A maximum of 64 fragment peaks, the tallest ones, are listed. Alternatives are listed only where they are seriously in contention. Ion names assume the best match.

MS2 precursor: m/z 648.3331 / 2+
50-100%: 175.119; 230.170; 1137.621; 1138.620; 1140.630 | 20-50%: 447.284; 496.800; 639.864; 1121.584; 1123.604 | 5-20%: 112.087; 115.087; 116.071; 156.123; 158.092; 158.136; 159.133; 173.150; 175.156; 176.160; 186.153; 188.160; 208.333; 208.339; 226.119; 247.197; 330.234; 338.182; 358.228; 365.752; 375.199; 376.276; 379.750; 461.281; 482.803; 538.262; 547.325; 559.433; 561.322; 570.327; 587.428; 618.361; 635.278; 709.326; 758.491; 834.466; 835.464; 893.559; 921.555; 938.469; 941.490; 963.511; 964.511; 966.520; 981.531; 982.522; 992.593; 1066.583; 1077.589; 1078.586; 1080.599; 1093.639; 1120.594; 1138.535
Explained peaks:
- 230.170: tag ion
- 175.119: y(1)+
- 158.092: y(1)-NH3+
- 112.087: imm R-NH3
Best hit: (+229.16)-SSQQGSSVMR
Estimated probability: 0.60
Neutral mass: 1294.652 Da

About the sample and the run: Species: Homo sapiens. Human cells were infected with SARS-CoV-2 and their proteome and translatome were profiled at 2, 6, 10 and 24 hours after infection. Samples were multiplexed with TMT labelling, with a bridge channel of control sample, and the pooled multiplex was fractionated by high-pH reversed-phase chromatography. The sample: run type: fraction series; material: cells; fraction: 3. Proteins were cut into peptides with trypsin. Fragmentation by HCD; spectra measured on Q Exactive HF.